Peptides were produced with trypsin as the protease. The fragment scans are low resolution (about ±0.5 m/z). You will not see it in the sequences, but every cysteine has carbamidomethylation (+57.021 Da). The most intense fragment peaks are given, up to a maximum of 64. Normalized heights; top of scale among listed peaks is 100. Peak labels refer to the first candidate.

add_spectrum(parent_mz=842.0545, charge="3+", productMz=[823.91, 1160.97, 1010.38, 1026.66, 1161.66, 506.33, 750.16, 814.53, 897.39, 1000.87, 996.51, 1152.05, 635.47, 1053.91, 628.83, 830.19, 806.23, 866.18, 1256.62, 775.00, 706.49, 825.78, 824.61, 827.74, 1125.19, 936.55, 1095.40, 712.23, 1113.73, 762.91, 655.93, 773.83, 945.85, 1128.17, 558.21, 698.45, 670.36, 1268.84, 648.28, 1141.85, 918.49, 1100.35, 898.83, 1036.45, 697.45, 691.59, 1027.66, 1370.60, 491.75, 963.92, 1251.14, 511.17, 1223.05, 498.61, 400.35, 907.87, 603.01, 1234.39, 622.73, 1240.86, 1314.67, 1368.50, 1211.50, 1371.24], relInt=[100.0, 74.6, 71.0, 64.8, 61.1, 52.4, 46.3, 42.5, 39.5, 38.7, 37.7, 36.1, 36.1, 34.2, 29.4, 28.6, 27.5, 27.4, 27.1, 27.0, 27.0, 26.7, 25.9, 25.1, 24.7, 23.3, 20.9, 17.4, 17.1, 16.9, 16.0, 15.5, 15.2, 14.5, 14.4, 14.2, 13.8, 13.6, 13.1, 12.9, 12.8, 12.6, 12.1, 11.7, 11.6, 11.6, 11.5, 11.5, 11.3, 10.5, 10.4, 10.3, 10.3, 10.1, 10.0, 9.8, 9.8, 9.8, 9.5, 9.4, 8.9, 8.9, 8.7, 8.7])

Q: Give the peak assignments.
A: 506.33 y6+, 635.47 y7+, 897.39 y9+, 1211.50 y12+, 1268.84 y13+, 706.49 y14++, 762.91 y15++, 1141.85 y21++, 1113.73 b9+, 1256.62 b10+, 628.83 b10++, 1370.60 b12+, 750.16 b13++, 814.53 b14++, 945.85 b16++, 1010.38 b17++, 1053.91 b18++, 1160.97 b21++, 1026.66 y10+ or y19++

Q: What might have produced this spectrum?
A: EIETYHNLLE[+14.0157]GGQEDFESSGAGK
Match confidence: 85%
Could also be: none found

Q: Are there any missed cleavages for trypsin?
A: None were missed.

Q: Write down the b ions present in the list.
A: b9, b10, b12, b13, b14, b16, b17, b18 and b21.

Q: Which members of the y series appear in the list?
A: y6, y7, y9, y12, y13, y14, y15 and y21.

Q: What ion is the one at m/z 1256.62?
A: It is b10+ at m/z 1256.62: the first 10 residues (EIETYHNLLE), charge 1+.